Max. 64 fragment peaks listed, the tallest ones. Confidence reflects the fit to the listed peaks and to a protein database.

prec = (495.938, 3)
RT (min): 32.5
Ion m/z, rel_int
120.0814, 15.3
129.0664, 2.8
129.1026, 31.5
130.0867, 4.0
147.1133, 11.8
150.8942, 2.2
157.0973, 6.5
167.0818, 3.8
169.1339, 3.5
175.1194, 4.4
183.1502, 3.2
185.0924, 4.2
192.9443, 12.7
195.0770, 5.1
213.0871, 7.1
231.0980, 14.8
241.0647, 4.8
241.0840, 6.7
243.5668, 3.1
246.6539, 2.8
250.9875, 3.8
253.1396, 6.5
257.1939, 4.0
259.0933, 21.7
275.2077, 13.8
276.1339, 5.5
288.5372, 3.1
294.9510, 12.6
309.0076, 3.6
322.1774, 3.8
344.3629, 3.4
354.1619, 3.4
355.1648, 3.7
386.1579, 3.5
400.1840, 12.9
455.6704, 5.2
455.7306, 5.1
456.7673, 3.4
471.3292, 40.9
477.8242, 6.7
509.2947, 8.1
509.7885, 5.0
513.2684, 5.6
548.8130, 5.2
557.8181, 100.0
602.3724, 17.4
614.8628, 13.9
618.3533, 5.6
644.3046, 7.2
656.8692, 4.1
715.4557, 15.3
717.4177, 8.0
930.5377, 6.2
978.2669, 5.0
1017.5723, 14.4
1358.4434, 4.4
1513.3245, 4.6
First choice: EELPSSQLMPVKK
Reliability: 99%
Close rivals: none
Mods: none; Theoretical neutral mass: 1484.7909 Da; Organism: Homo sapiens
Peak identities: 557.8181 [y10++], 471.3292 [y4], 129.1026 [y1-H2O], 259.0933 [b2], 602.3724 [y5], 715.4557 [y6], 231.0980 [a2], 1017.5723 [y9], 275.2077 [y2], 400.1840 [PSSQ internal], 147.1133 [y1], 509.2947 [y9++], 644.3046 [PSSQLM internal], 241.0840 [b2-H2O], 157.0973 [PS-CO internal], 930.5377 [y8], 513.2684 [PSSQL internal], 548.8130 [y10-H2O++], 185.0924 [PS internal], 130.0867 [y1-NH3], 167.0818 [PS-H2O internal], 354.1619 [b3-H2O], 456.7673 [y8-H2O++]

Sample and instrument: Material from Homo sapiens was analysed. Fragmentation by HCD.